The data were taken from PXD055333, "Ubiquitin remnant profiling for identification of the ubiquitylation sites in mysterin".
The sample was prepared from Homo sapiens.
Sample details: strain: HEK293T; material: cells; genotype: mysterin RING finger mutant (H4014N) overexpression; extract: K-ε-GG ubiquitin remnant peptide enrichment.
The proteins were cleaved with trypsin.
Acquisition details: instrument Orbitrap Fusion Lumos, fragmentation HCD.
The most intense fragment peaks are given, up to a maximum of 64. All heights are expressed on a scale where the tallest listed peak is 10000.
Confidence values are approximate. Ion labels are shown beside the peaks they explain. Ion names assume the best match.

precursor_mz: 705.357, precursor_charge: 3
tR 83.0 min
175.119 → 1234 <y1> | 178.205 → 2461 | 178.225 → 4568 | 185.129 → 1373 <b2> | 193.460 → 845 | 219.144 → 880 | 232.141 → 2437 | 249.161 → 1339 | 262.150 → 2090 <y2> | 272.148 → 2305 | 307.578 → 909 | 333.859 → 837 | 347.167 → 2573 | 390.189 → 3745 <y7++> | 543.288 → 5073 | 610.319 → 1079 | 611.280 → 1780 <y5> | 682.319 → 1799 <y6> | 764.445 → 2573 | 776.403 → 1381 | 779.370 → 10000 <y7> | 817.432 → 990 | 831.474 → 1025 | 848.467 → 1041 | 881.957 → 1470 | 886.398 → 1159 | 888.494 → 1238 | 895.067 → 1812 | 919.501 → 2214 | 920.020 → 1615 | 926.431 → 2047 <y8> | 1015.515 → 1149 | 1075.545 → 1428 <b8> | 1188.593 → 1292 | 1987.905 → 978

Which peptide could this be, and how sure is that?
1. LAVQK[GG]YEELFPAFSDSR | 0.99